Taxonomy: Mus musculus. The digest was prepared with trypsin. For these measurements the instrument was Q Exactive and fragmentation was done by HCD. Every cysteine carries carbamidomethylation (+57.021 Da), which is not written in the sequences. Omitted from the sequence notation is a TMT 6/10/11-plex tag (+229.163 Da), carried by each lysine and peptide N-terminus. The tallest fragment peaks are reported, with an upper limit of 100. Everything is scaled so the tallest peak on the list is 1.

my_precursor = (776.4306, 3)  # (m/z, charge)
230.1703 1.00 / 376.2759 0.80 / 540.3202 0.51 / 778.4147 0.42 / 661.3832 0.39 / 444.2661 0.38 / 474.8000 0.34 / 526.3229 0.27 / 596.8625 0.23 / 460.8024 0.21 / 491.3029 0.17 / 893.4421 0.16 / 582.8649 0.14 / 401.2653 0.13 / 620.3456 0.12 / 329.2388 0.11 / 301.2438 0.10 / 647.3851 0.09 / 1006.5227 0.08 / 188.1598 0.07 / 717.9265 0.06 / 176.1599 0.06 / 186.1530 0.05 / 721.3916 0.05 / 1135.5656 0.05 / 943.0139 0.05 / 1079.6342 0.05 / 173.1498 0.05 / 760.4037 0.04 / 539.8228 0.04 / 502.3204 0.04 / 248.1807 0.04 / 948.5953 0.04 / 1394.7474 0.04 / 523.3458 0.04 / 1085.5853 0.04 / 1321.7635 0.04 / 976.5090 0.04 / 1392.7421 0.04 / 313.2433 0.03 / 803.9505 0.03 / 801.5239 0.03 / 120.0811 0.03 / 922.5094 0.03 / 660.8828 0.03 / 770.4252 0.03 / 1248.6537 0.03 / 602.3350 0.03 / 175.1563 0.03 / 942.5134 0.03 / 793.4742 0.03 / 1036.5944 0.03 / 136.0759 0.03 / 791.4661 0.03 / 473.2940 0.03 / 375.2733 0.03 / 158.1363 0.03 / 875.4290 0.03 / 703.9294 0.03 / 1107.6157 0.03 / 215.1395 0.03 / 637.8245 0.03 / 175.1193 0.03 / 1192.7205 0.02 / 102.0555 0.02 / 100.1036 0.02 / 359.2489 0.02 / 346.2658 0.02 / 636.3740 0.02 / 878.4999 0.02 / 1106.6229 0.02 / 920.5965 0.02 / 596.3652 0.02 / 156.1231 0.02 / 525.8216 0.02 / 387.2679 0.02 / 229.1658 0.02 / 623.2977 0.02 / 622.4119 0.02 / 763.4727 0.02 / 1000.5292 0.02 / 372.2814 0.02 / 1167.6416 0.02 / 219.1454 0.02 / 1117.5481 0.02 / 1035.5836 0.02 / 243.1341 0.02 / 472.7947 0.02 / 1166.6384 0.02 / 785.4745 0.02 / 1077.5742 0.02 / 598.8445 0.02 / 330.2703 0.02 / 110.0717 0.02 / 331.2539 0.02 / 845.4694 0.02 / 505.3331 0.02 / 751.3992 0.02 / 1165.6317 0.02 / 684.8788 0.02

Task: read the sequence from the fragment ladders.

The 3+ precursor ion, m/z 776.4306, has neutral mass 2326.270 Da.

y fragments, read from the C-terminus, starting with one water and one proton (19.018):
y1 376.2759: +357.2581 = K(+229.16)
y2 491.3029: +115.0270 = maybe D
y3 620.3456: +129.0427 = E
y4 721.3916: +101.0460 = T
y5 778.4147: +57.0231 = G
y6 893.4421: +115.0274 = D
y7 1006.5227: +113.0806 = L/I
y8 1135.5656: +129.0429 = E
y9 1248.6537: +113.0881 = L/I
From the final y ion to the full peptide (MH+): 1078.62 = an unassigned stretch

b ions, from the N-terminus, starting at a proton (1.007):
b1 329.2388: +328.2315 = V with the terminal +229.16
b2 444.2661: +115.0273 = D
b3 801.5239: +357.2578 = K(+229.16)
b4 948.5953: +147.0714 = F
b5 1079.6342: +131.0389 = M
b6 1192.7205: +113.0863 = L/I
b7 1321.7635: +129.0430 = E

The steps fix VDKFMLELDGTE[115.0270]K, where a mass stands for residues that they leave open. I and L are not distinguished.

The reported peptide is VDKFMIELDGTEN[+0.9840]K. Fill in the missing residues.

- N[+0.9840]: calculated 115.027, observed 115.0270
Whole peptide: calculated 2326.270 Da, measured 2326.270.

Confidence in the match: 0.99
Annotated peaks: 102.06 -> imm. E; 120.08 -> imm. F; 215.14 -> internal-IE-CO; 230.17 -> cleaved tag; 243.13 -> internal-IE; 301.24 -> a1; 329.24 -> b1; 359.25 -> y1-NH3; 376.28 -> y1; 401.27 -> b3²⁺; 444.27 -> b2; 473.29 -> y2-H2O; 474.80 -> b4²⁺; 491.30 -> y2; 505.33 -> internal-KF; 540.32 -> b5²⁺; 596.86 -> b6²⁺; 602.34 -> y3-H2O; 620.35 -> y3; 636.37 -> internal-KFM; 661.38 -> b7²⁺; 717.93 -> b8²⁺; 721.39 -> y4; 751.40 -> internal-DKFM; 760.40 -> y5-H2O; 770.43 -> p-H2O³⁺; 778.41 -> y5; 801.52 -> b3; 803.95 -> b10²⁺; 845.47 -> b11-H2O²⁺; 875.43 -> y6-H2O; 893.44 -> y6; 920.60 -> a4; 942.51 -> y12²⁺; 943.01 -> y12²⁺ M+1; 948.60 -> b4; 976.51 -> b13²⁺; 1006.52 -> y7; 1079.63 -> b5; 1117.55 -> y8-H2O; 1135.57 -> y8; 1192.72 -> b6; 1248.65 -> y9; 1321.76 -> b7